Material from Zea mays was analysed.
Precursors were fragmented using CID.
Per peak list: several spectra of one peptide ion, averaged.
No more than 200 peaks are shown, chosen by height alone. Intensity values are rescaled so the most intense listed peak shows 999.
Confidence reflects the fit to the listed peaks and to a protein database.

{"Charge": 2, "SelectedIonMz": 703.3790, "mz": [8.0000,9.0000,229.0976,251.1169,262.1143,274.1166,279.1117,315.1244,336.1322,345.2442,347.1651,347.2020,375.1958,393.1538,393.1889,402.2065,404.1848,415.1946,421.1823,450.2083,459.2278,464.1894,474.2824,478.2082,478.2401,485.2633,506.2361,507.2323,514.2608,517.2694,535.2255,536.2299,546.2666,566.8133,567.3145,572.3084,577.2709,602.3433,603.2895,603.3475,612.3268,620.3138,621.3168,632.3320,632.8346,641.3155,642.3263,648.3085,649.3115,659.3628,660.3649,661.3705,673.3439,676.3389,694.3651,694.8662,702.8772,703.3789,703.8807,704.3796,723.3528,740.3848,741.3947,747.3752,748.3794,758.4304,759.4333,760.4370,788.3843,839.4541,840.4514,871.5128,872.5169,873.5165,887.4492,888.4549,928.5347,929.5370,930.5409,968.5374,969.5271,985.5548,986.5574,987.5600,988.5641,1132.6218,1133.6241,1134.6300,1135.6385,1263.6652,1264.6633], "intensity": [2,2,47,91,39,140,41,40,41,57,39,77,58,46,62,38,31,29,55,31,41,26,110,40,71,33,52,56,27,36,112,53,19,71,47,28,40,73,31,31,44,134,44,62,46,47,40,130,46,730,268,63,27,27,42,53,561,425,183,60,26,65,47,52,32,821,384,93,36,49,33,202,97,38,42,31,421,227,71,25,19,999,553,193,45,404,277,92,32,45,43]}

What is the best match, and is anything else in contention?
AAMFGGIVGQEVVK
Conf.: almost certain, 99%

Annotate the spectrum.
| m/z | ion |
|---|---|
| 251.1169 | internal MF-CO |
| 262.1143 | internal FGG |
| 274.1166 | b3 |
| 279.1117 | internal MF |
| 315.1244 | internal GQE |
| 336.1322 | internal MFG |
| 345.2442 | y3 |
| 375.1958 | internal FGGI |
| 393.1538 | internal MFGG |
| 393.1889 | a4 |
| 421.1823 | b4 |
| 450.2083 | a5 |
| 474.2824 | y4 |
| 478.2082 | b5 |
| 507.2323 | a6 |
| 535.2255 | b6 |
| 536.2299 | b6 13C |
| 566.8133 | y11 2+ |
| 567.3145 | y11 2+ 13C |
| 602.3433 | y5 |
| 603.3475 | y5 13C |
| 620.3138 | a7 |
| 621.3168 | a7 13C |
| 632.3320 | y12 2+ |
| 632.8346 | y12 2+ 13C |
| 648.3085 | b7 |
| 649.3115 | b7 13C |
| 659.3628 | y6 |
| 660.3649 | y6 13C |
| 661.3705 | y6 13C2 |
| 694.3651 | parent-H2O 2+ |
| 694.8662 | parent-H2O 2+ 13C |
| 703.3789 | parent 2+ |
| 703.8807 | parent 2+ 13C |
| 704.3796 | parent 2+ 13C2 |
| 747.3752 | b8 |
| 748.3794 | b8 13C |
| 758.4304 | y7 |
| 759.4333 | y7 13C |
| 760.4370 | y7 13C2 |
| 871.5128 | y8 |
| 872.5169 | y8 13C |
| 873.5165 | y8 13C2 |
| 928.5347 | y9 |
| 929.5370 | y9 13C |
| 930.5409 | y9 13C2 |
| 968.5374 | y10-NH3 |
| 969.5271 | y10-NH3 13C |
| 985.5548 | y10 |
| 986.5574 | y10 13C |
| 987.5600 | y10 13C2 |
| 988.5641 | y10 13C3 |
| 1132.6218 | y11 |
| 1133.6241 | y11 13C |
| 1134.6300 | y11 13C2 |
| 1135.6385 | y11 13C3 |
| 1263.6652 | y12 |
| 1264.6633 | y12 13C |

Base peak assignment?
m/z 985.5548 corresponds to y10, i.e. the last 10 residues (GGIVGQEVVK), charge 1+.

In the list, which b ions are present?
b3, b4, b5, b6, b7 and b8.